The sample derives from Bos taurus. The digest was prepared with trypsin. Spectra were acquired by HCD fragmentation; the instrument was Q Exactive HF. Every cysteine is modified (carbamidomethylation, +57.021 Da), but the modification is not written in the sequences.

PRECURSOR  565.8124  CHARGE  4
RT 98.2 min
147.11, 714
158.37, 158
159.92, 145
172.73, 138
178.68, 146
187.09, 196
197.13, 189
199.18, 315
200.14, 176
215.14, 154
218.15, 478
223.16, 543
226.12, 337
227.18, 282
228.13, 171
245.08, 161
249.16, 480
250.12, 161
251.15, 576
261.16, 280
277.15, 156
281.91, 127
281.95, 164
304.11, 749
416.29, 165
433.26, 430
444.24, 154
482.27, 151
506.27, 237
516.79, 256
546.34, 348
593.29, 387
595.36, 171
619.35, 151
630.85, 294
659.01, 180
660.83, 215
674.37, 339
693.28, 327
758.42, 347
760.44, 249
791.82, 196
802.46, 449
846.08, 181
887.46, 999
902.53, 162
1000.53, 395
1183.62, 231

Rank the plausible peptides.
YLRIPDEIIDMVKEEVVAK
Match probability: 99%

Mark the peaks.
147.11,y1
199.18,int II-CO
200.14,y2-H2O
218.15,y2
227.18,int II
249.16,a2
277.15,b2
416.29,y4
433.26,b3
444.24,b7++
482.27,int RIPD
516.79,y9++
546.34,b4
630.85,y11++
674.37,y6
758.42,b6
802.46,y7
887.46,b7
1000.53,b8

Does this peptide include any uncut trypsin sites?
2, namely after R3 and K13.

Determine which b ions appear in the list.
b2, b3, b4, b6, b7 and b8.

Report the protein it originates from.
U6 snRNA-associated Sm-like protein LSm4 (LSM4, Q3ZBK6), residues 68 to 86.

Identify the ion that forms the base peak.
m/z 887.46 is b7: the first 7 residues (YLRIPDE), charge 1+.